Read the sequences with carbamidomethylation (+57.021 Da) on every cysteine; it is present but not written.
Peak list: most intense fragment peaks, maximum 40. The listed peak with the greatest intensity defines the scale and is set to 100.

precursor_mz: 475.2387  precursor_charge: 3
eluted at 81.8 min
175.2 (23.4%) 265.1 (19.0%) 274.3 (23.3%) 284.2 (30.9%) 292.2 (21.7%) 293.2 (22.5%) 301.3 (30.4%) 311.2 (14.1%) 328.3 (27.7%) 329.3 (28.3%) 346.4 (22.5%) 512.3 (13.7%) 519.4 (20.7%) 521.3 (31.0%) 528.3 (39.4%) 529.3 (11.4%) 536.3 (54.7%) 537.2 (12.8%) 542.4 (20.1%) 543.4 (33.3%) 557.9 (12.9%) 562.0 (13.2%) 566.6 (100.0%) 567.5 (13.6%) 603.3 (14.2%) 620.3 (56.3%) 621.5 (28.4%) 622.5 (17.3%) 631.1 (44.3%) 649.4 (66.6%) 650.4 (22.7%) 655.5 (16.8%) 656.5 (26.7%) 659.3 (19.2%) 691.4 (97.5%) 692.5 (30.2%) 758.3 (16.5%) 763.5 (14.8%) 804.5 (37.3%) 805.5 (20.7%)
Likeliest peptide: YENNVLYIHMK - near certain, 99%
Molecular formula: C65H98N16O18S | Matched intensity: 47% | Bond coverage: 6 of 10 | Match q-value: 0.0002 | Source protein: NifU related protein (Bd2341, Q6MKP7) | Residues: 142-152 | Precursor neutral mass: 1422.694 Da
Peak labels: a2+ = 265.1, b2+ = 293.2, y5++ = 346.4, b4+ = 521.3, y4+ = 528.3, y4+ iso1 = 529.3, y9++ = 566.6, b5-NH3+ = 603.3, b5+ = 620.3, y10++ = 631.1, y5+ = 691.4, y5+ iso1 = 692.5, y6+ = 804.5, y6+ iso1 = 805.5

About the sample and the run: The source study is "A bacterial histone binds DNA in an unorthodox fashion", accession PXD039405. Recorded for this sample: organism: Bdellovibrio bacteriovorus; material: cells; extract: sucrose gradient top fraction (soluble cytosolic proteins); method: LTQ Orbitrap Velos, CID, 120 min stepped gradient. Enzyme used for proteolysis: trypsin. Fragmentation mode: CID. Fragment tolerance: 0.5 m/z.